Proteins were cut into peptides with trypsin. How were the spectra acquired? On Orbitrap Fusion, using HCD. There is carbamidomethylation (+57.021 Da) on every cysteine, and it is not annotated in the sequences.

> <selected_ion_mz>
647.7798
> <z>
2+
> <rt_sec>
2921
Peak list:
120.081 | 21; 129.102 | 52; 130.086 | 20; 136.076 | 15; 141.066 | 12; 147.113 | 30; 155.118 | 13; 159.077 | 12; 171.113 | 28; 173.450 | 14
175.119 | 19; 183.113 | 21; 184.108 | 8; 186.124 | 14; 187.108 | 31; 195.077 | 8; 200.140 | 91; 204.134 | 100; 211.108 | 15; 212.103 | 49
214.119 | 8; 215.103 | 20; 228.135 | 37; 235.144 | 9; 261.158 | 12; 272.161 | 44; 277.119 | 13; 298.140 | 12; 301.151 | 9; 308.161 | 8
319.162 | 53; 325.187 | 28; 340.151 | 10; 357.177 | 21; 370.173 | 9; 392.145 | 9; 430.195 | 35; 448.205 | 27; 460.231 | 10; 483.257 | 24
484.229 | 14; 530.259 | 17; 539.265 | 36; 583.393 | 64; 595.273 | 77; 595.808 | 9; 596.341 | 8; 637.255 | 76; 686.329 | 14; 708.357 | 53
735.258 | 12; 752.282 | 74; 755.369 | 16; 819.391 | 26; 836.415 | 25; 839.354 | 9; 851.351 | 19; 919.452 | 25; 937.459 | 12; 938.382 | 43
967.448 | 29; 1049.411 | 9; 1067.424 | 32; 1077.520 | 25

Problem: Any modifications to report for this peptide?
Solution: Yes, it is modified: deamidation on N6.

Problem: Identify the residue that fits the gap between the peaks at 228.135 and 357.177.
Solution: The step is 129.042; glutamate (E) has residue mass 129.043 and matches it.

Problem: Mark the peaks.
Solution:
m/z 175.119: y1 +R
m/z 637.255: y5
m/z 752.282: y6 +N[+0.9840]
m/z 851.351: y7 +V
m/z 938.382: y8 +S
m/z 1067.424: y9 +E
m/z 228.135: b2 +NL
m/z 357.177: b3 +E
m/z 735.258: y6-NH3
m/z 1049.411: y9-H2O
m/z 211.108: b2-NH3
m/z 340.151: b3-NH3
m/z 200.140: a2

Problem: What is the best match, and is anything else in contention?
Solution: NLESVN[+0.9840]GNCMR (confidence 0.99)